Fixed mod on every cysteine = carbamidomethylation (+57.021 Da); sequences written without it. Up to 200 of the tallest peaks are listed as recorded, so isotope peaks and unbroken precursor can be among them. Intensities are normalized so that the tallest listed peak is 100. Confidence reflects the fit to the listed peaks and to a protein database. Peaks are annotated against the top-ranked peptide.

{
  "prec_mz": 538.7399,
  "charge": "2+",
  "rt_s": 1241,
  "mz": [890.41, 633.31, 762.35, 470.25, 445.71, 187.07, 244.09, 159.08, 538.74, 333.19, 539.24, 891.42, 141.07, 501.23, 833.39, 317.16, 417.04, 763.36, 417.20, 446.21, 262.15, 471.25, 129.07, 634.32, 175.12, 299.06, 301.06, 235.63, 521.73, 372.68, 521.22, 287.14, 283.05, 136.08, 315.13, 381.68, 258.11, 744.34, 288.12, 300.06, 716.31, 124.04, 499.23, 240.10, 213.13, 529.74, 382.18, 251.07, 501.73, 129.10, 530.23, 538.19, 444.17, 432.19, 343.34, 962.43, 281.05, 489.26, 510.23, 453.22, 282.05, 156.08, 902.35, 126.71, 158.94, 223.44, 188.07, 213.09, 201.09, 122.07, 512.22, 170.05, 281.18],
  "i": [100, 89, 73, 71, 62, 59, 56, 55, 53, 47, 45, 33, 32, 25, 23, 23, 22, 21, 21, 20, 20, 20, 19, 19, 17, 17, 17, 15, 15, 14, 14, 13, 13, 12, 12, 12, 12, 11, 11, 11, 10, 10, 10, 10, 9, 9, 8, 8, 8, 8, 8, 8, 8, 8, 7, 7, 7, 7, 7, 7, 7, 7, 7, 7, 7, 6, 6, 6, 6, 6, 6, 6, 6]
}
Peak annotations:
| m/z | ion |
|---|---|
| 175.12 | y1 |
| 262.15 | y2 |
| 333.19 | y3 |
| 470.25 | y4 |
| 633.31 | y5 |
| 317.16 | y5^2 |
| 762.35 | y6 |
| 381.68 | y6^2 |
| 833.39 | y7 |
| 417.20 | y7^2 |
| 890.41 | y8 |
| 445.71 | y8^2 |
| 510.23 | y9^2 |
| 187.07 | b2 |
| 244.09 | b3 |
| 315.13 | b4 |
| 444.17 | b5 |
| 902.35 | b9 |
| 453.22 | y4-NH3 |
| 744.34 | y6-H2O |
| 372.68 | y6-H2O^2 |
| 501.23 | y9-H2O^2 |
| 159.08 | a2 |
| 287.14 | a4 |
| 529.74 | precursor-H2O^2 |
| 530.23 | precursor-NH3^2 |
| 538.74 | precursor^2 |
| 129.07 | internal GA |
| 201.09 | internal AE |
| 136.08 | Imm-Y |
| 188.07 | b2+i |
| 382.18 | y6^2+i |
| 446.21 | y8^2+i |
| 471.25 | y4+i |
| 501.73 | y9-H2O^2+i |
| 539.24 | precursor^2+i |
| 634.32 | y5+i |
| 763.36 | y6+i |
| 891.42 | y8+i |
What it could be:
* GEGAEYHASR - 99%
Modifications: none
Molecular formula: C44H65N15O17
Theoretical neutral mass: 1075.4683 Da
Precursor error: -2.8 ppm
Cleavages seen: 9 of 9
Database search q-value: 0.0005
Source protein: Extracellular metalloproteinase NpI (NpI, Q2U1G7)
Protein positions: 613-622
Protein's organism: Aspergillus oryzae
Peptide ends: one end was not made by the enzyme

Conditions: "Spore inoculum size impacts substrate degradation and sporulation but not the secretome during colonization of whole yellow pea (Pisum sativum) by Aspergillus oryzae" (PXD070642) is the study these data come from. Species in the dataset: Lathyrus oleraceus and Aspergillus oryzae RIB40. Conditions of this sample: material: aqueous extract of colonized pea; time: 7 days; medium: whole yellow pea (solid-state fermentation). Cleaved with trypsin. Acquisition instrument: Orbitrap Exploris 480.